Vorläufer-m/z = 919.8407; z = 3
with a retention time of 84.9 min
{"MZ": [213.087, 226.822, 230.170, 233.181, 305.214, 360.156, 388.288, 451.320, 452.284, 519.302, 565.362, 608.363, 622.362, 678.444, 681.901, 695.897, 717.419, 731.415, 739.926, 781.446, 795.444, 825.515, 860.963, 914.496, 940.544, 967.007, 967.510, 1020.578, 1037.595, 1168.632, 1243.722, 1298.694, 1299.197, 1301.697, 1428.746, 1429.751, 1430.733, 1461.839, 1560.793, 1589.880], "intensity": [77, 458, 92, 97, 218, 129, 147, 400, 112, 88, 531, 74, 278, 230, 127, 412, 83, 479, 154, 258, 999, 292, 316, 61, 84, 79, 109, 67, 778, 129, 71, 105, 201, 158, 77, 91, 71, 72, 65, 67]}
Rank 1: (tmtpro)-FTK(tmtpro)EEFAQMPDFLNK(tmtpro)
Conf.: secure, 99%
Also possible: none
Modifications: a TMTpro tag on the N-terminus, a TMTpro tag on K3 and a TMTpro tag on K15 | Elemental formula: C109[13C]21H200N22[15N]6O34S | Theoretical neutral mass: 2756.5029 Da | Mass error: -1.0 ppm | Intensity explained: 71% | Protein's organism: Bdellovibrio bacteriovorus | Measured neutral mass: 2756.500 Da | Order not shown by the fragments: T2-E5
Assigned peaks:
213.087: int PD
305.214: intact tag
360.156: int PDF
451.320: y1
452.284: b1
519.302: y6^2+
565.362: y2
622.362: b5^2+
678.444: y3
695.897: b6^2+
731.415: b7^2+
795.444: b8^2+
825.515: y4
860.963: b9^2+
940.544: y5
967.007: b11^2+
967.510: b11^2+ M+1
1020.578: y6-NH3
1037.595: y6
1168.632: y7
1243.722: b5
1589.880: b8

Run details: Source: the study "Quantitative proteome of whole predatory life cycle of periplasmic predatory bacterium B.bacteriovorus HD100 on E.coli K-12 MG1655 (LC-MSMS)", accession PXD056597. The sample is from Bdellovibrio bacteriovorus HD100. Sample conditions: strain: HD100 and K-12 MG1655; material: cell pellet; genotype: wild type; medium: Ca/HEPES buffer. Digestion protease: trypsin. Instrument = Orbitrap Fusion Lumos.